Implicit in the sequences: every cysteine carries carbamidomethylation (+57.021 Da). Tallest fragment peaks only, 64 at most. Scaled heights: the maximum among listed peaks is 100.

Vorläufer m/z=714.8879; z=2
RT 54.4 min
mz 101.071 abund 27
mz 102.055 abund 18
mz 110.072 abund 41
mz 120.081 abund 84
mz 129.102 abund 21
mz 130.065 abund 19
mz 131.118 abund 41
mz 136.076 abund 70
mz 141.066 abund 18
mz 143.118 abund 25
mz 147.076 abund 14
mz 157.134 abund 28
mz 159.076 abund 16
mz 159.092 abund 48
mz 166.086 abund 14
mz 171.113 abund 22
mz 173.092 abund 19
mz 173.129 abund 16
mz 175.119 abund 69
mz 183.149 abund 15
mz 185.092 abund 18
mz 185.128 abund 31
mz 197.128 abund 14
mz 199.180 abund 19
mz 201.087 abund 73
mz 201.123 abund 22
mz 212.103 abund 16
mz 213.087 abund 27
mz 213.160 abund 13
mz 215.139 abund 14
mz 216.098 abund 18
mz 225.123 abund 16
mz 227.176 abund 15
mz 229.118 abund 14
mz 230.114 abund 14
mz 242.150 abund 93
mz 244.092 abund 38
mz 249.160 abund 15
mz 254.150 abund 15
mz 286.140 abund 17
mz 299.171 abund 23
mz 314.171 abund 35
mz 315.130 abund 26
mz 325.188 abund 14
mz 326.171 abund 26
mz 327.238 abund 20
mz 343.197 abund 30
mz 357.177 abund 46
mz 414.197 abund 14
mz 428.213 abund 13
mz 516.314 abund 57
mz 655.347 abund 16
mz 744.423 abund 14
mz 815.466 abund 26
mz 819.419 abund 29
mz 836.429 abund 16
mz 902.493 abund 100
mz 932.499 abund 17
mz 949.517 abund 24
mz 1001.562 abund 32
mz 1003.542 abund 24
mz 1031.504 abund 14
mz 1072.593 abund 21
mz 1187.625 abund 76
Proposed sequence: IQDAVSAIDLVER (0.99)
PTMs: none | Calculated monoisotopic mass: 1427.7620 Da | Mass error: -0.5 ppm | Intensity explained: 36% | Bond coverage: 8 of 12 | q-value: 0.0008 | From protein: Type 2 NADH dehydrogenase (Synpcc7942_0198, Q31RT9) | Position in protein: 80-92 | Protein's organism: Synechococcus elongatus | Observed mass: 1427.761 Da | Residues whose order the peaks leave open: I1-Q2, I8-D9, L10-E12
Explained peaks:
902.49	y8
242.15	b2
1187.63	y11
175.12	y1
516.31	y4
357.18	b3
1001.56	y9
101.07	immonium Q
815.47	y7
315.13	int(QDA)
1072.59	y10
102.06	immonium E
286.14	int(DAV)
225.12	b2-NH3
744.42	y6
414.20	int(QDAV)
428.21	b4

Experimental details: The sample comes from Synechococcus elongatus PCC 7942 = FACHB-805. Conditions of this sample: strain: PCC 7942; material: isolated thylakoid membranes; genotype: wild type; medium: BG11; treatment: growth light (40 µmol photons m-2 s-1); time: 14 days. Protease for the digest: trypsin. What were the spectra measured on? Q Exactive.